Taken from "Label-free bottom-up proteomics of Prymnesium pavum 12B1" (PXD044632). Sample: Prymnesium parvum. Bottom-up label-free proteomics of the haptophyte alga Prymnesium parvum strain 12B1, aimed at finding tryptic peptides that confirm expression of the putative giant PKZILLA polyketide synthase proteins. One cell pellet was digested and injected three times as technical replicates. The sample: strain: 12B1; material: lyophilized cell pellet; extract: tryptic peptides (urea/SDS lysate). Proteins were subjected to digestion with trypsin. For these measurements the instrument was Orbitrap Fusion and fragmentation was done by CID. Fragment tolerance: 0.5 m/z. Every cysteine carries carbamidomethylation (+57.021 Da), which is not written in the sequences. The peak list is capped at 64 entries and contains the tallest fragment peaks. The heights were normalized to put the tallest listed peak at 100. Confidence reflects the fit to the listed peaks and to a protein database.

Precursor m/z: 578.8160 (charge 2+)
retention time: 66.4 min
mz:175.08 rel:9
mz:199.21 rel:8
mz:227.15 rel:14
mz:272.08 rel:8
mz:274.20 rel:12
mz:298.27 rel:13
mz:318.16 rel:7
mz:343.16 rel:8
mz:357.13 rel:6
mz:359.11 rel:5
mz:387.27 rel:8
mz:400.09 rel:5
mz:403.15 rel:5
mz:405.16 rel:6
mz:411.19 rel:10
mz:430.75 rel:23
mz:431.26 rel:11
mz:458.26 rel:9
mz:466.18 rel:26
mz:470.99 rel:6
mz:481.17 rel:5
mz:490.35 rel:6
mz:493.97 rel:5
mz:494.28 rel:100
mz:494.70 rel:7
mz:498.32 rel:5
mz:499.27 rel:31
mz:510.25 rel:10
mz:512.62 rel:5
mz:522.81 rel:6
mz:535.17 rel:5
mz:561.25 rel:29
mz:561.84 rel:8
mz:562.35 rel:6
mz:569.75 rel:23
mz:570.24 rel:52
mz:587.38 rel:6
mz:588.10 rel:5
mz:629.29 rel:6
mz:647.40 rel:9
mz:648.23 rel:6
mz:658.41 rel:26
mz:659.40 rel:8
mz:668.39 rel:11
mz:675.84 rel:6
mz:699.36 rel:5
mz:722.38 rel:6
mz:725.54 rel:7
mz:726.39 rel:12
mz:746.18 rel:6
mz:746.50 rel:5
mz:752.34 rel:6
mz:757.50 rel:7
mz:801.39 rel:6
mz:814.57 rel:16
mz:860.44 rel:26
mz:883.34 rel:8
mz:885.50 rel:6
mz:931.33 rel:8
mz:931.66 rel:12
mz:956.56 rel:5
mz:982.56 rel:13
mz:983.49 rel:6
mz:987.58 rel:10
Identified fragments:
175.08: y1
274.20: y2
387.27: y3
458.26: y4
587.38: y5
658.41: y6
757.50: y7
814.57: y8
885.50: y9
956.56: y10
272.08: b3
343.16: b4
400.09: b5
499.27: b6
699.36: b8
883.34: b10
982.56: b11
481.17: b6-H2O
752.34: b9-H2O
569.75: parent-H2O 2+
659.40: y6 M+1
983.49: b11 M+1
Likeliest peptide: AEAAGVAEALVR
Confidence: 99%
Chemical formula: C49H85N15O17
Calculated monoisotopic mass: 1155.6248 Da
Error: -6.3 ppm
Intensity explained: 30%
Bond coverage: 10 of 11
Species: Prymnesium parvum
Residues whose order the peaks leave open: A1-E2